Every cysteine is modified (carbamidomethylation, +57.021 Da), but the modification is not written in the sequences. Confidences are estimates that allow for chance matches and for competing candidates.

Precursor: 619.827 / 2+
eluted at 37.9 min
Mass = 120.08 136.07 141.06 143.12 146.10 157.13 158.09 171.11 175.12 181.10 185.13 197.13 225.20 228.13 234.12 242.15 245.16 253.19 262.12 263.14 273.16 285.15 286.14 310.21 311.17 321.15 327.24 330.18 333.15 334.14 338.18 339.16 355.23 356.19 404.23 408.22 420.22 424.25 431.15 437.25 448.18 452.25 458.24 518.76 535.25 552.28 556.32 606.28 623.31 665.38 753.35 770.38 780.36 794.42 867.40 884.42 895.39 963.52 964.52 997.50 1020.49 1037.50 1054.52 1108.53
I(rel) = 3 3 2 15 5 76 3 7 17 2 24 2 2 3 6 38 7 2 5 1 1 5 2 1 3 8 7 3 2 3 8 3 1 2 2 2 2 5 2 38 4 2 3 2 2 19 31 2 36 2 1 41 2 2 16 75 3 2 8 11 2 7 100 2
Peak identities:
- y1, 175.12
- y2, 338.18
- y3, 437.25
- y4, 552.28
- y5, 623.31
- y6, 770.38
- y7, 884.42
- y8, 997.50
- y9, 1054.52
- b2, 185.13
- b3, 242.15
- b4, 355.23
- y1-17, 158.09
- y2-17, 321.15
- y3-17, 420.22
- y4-17, 535.25
- y5-17, 606.28
- y6-17, 753.35
- y7-17, 867.40
- y9-17, 1037.50
- y9-18^2, 518.76
- b5-17, 452.25
- a2, 157.13
- a4, 327.24
- internal IG-28, 143.12
- internal IG, 171.11
- internal LN, 228.13
- internal NF-28, 234.12
- internal NF, 262.12
- internal VY, 263.14
- internal GLN, 285.15
- internal ADV, 286.14
- internal NFA, 333.15
- internal FAD, 334.14
- internal NFAD, 448.18
- imm(F), 120.08
- imm(Y), 136.07
Proposed peptide: AIGLNFADVYR (prob. 99%)
Mods: none
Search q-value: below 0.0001
Protein's organism: Flavobacterium johnsoniae
Precursor neutral mass: 1237.639 Da
Order not shown by the fragments: A1-I2

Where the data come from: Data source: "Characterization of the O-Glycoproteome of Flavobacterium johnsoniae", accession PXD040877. Source species: Flavobacterium johnsoniae UW101. The sample: strain: UW101; material: soluble fraction; extract: SDS-PAGE gel bands, trypsin digest. Protease for the digest: trypsin. Instrument = Orbitrap Fusion Lumos.